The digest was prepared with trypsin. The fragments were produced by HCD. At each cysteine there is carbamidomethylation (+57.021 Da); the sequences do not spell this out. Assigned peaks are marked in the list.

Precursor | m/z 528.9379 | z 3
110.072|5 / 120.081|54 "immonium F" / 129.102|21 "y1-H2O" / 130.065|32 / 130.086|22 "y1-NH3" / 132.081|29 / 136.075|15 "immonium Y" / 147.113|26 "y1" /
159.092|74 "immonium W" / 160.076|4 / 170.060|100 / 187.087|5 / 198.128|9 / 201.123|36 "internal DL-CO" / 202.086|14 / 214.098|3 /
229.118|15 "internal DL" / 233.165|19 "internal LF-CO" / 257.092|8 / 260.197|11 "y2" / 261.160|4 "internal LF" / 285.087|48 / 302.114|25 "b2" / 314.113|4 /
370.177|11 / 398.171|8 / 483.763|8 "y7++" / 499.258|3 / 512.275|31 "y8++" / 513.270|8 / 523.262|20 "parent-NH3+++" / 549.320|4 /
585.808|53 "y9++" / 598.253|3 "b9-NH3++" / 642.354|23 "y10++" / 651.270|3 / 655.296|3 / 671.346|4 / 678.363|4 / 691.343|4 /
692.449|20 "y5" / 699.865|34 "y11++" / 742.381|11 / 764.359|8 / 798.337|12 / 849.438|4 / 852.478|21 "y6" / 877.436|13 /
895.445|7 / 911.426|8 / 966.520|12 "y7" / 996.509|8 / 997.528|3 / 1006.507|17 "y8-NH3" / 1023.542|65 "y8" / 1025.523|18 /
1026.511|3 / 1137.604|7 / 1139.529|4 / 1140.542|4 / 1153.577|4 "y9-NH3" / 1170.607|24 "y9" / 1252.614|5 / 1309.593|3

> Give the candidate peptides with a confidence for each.
WDLFGNCYRLLK - 99%